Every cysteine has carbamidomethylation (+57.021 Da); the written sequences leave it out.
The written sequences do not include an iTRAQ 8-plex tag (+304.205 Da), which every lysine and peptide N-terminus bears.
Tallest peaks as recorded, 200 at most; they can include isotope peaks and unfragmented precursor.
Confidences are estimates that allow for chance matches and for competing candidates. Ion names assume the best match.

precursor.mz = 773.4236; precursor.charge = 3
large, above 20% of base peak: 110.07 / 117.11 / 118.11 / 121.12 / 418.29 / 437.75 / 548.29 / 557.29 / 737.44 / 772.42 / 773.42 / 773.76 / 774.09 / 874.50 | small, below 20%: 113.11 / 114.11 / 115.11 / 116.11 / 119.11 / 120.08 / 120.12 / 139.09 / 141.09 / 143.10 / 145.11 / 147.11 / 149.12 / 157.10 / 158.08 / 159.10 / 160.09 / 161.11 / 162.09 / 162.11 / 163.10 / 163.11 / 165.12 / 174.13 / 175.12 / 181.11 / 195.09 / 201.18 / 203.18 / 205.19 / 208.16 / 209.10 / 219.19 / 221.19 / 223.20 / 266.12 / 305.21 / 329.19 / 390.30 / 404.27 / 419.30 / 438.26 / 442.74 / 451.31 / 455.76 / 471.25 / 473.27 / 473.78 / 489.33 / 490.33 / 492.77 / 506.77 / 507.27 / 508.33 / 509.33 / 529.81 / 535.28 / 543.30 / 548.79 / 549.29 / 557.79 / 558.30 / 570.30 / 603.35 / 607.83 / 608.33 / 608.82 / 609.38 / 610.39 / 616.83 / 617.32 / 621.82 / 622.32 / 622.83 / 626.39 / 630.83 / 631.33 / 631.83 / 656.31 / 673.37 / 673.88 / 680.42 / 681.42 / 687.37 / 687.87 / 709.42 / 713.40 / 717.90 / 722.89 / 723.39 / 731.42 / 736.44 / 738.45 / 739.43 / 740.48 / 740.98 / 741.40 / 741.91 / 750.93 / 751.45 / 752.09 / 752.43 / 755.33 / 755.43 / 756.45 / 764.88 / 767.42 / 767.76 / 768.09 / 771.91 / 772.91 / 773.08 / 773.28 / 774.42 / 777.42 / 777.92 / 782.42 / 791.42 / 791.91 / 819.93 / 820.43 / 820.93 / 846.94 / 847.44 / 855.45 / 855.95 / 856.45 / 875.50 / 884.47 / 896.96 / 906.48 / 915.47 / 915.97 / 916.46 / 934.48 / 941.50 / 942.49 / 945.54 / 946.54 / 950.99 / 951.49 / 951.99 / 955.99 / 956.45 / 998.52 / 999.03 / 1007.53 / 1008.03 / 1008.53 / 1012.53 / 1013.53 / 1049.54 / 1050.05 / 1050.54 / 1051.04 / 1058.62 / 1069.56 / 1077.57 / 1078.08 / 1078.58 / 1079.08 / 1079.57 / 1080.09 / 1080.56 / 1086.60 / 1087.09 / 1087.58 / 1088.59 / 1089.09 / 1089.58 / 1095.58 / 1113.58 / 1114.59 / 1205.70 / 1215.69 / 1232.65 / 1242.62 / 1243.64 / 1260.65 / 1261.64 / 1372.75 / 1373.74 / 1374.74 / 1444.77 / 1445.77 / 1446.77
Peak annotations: 451.31 = y1; 508.33 = y2; 609.38 = y3; 680.42 = y4; 737.44 = y5; 874.50 = y6; 437.75 = y6(2+); 945.54 = y7; 473.27 = y7(2+); 1058.62 = y8; 529.81 = y8(2+); 603.35 = y9(2+); 717.90 = y12(2+); 782.42 = y13(2+); 846.94 = y14(2+); 915.47 = y15(2+); 950.99 = y16(2+); 418.29 = b1; 489.33 = b2; 626.39 = b3; 755.43 = b4; 884.47 = b5; 442.74 = b5(2+); 941.50 = b6; 471.25 = b6(2+); 1012.53 = b7; 506.77 = b7(2+); 1113.58 = b8; 557.29 = b8(2+); 1260.65 = b9; 630.83 = b9(2+); 1373.74 = b10; 687.37 = b10(2+); 1444.77 = b11; 722.89 = b11(2+); 791.42 = b12(2+); 819.93 = b13(2+); 855.45 = b14(2+); 934.48 = b16(2+); 548.29 = b8-H2O(2+); 1242.62 = b9-H2O; 621.82 = b9-H2O(2+); 896.96 = b15-H2O(2+); 390.30 = a1; 1232.65 = a9; 767.42 = prec-H2O(3+); 773.42 = prec(3+); 181.11 = internal AH-CO; 195.09 = internal HG; 209.10 = internal AH; 266.12 = internal AHG; 110.07 = H immonium; 113.11 = reporter ion; 114.11 = reporter ion; 115.11 = reporter ion; 116.11 = reporter ion; 117.11 = reporter ion; 118.11 = reporter ion; 119.11 = reporter ion; 120.12 = reporter ion; 121.12 = reporter ion; 419.30 = b1 M+1; 438.26 = y6(2+) M+1; 473.78 = y7(2+) M+1; 490.33 = b2 M+1; 507.27 = b7(2+) M+1; 548.79 = b8-H2O(2+) M+1; 549.29 = b8-H2O(2+) M+2; 557.79 = b8(2+) M+1; 558.30 = b8(2+) M+2; 610.39 = y3 M+1; 622.32 = b9-H2O(2+) M+1; 622.83 = b9-H2O(2+) M+2; 631.33 = b9(2+) M+1; 631.83 = b9(2+) M+2; 681.42 = y4 M+1; 687.87 = b10(2+) M+1; 723.39 = b11(2+) M+1; 738.45 = y5 M+1; 767.76 = prec-H2O(3+) M+1; 768.09 = prec-H2O(3+) M+2; 773.76 = prec(3+) M+1; 774.09 = prec(3+) M+2; 774.42 = prec(3+) M+3; 820.43 = b13(2+) M+1; 820.93 = b13(2+) M+2; 847.44 = y14(2+) M+1; 855.95 = b14(2+) M+1; 856.45 = b14(2+) M+2; 875.50 = y6 M+1; 915.97 = y15(2+) M+1; 946.54 = y7 M+1; 951.49 = y16(2+) M+1; 951.99 = y16(2+) M+2; 1013.53 = b7 M+1; 1374.74 = b10 M+1; 1445.77 = b11 M+1; 1446.77 = b11 M+2
Best match: IAHEEGATFIAHGATGK 99%
Monoisotopic mass: 2317.2640 Da; Explained intensity: 71%; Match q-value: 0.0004; Protein's organism: Phaeodactylum tricornutum; Residues whose order the peaks leave open: none

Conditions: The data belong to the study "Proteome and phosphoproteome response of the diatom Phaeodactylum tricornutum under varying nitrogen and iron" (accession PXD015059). The sample analysed here came from Phaeodactylum tricornutum. Sample details: material: cells. Protein digestion was performed with trypsin. Measurements were performed with LTQ Orbitrap Velos as the instrument.